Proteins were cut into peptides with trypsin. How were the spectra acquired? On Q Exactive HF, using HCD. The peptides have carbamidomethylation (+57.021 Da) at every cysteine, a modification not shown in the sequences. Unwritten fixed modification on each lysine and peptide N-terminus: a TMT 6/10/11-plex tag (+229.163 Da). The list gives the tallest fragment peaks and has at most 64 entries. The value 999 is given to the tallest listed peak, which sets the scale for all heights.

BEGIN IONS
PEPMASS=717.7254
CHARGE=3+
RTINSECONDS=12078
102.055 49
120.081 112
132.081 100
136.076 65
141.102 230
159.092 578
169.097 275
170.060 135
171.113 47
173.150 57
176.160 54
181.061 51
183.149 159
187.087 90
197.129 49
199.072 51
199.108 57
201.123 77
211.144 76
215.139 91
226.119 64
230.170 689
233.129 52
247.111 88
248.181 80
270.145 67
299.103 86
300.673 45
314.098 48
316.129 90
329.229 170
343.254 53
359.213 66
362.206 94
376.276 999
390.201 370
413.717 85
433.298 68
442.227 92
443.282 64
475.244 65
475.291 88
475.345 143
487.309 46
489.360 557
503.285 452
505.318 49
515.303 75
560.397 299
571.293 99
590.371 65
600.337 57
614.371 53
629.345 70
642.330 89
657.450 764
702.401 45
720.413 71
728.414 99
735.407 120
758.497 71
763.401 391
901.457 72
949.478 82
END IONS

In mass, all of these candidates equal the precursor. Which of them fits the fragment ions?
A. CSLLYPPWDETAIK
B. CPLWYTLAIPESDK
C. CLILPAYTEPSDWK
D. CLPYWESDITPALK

CLPYWESDITPALK, candidate D. For the b and y ions, the match counts are 4 for A, 4 for B, 3 for C and 11 for D.

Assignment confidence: firm
Interpreted peaks: [(376.276, "y1"), (657.450, "y4"), (230.170, "tag ion"), (159.092, "imm. W"), (489.360, "y2"), (503.285, "b2"), (763.401, "b4"), (390.201, "b1"), (560.397, "y3"), (169.097, "int(PA)"), (141.102, "int(PA-CO)"), (329.229, "y4(2+)"), (183.149, "int(LP-CO)"), (735.407, "a4"), (362.206, "a1"), (215.139, "int(IT)"), (316.129, "int(WE)"), (475.291, "a2"), (949.478, "b5"), (211.144, "int(LP)"), (758.497, "y5"), (270.145, "int(TPA)"), (136.076, "imm. Y"), (199.108, "int(TP)"), (600.337, "b3"), (197.129, "int(IT-H2O)"), (102.055, "imm. E"), (171.113, "int(TP-CO)")]